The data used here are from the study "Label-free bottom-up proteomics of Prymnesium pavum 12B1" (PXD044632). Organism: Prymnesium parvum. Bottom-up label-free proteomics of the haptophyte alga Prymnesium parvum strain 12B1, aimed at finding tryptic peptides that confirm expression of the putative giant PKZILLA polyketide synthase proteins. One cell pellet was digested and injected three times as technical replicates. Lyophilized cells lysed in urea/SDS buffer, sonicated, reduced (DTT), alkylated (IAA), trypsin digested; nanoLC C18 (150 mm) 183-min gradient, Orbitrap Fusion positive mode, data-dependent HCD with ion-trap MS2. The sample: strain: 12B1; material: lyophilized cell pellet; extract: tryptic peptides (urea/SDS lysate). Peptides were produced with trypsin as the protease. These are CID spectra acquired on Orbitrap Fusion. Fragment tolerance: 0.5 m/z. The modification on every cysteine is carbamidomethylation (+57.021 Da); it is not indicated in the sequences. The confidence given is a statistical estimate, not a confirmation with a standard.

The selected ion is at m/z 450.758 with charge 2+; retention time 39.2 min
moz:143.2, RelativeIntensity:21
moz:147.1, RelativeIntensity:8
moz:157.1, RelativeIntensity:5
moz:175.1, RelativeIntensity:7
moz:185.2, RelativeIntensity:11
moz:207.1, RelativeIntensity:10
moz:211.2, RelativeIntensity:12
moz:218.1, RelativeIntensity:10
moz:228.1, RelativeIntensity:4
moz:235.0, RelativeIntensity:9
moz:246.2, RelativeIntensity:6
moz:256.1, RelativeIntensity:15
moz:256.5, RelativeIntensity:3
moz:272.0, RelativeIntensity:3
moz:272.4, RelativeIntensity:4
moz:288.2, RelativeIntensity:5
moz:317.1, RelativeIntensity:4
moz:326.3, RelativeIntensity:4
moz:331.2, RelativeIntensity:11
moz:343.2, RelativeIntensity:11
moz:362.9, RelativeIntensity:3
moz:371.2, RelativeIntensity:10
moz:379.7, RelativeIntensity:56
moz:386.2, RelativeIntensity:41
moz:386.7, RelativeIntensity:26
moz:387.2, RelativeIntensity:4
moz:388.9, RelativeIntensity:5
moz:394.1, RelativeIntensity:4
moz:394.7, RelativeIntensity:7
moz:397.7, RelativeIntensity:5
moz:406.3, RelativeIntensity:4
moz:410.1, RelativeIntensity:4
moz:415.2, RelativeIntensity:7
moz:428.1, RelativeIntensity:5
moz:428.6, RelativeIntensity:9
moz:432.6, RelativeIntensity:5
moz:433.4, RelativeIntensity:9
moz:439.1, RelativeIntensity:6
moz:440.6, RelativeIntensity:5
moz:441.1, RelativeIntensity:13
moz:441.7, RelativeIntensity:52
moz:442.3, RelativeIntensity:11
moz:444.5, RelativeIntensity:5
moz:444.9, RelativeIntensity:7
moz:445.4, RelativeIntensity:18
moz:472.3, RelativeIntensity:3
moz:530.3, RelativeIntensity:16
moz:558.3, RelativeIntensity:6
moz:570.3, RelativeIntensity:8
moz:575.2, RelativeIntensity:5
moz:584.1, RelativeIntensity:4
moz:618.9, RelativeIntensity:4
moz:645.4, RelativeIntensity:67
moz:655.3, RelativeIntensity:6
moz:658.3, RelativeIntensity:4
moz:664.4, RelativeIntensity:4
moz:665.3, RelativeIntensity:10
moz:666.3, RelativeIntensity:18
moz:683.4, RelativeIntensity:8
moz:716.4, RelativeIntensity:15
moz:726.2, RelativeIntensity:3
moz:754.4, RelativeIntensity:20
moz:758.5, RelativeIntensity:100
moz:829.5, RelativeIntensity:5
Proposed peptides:
1. AALDAQLAK (99%)
PTMs: none | Molecular formula: C39H69N11O13 | Explained intensity: 57% | Bond coverage: 7 of 8 | Precursor neutral mass: 899.501 Da | Order not fixed by the main ion series: A5-Q6
Annotation:
y1	147.1
y2	218.1
y3	331.2
y5	530.3
y6	645.4
y7	758.5
y7^2	379.7
y8	829.5
y8^2	415.2
b2	143.2
b3	256.1
b4	371.2
b6	570.3
b7	683.4
b8	754.4
b7-NH3	666.3
a3	228.1
a4	343.2
precursor-H2O^2	441.7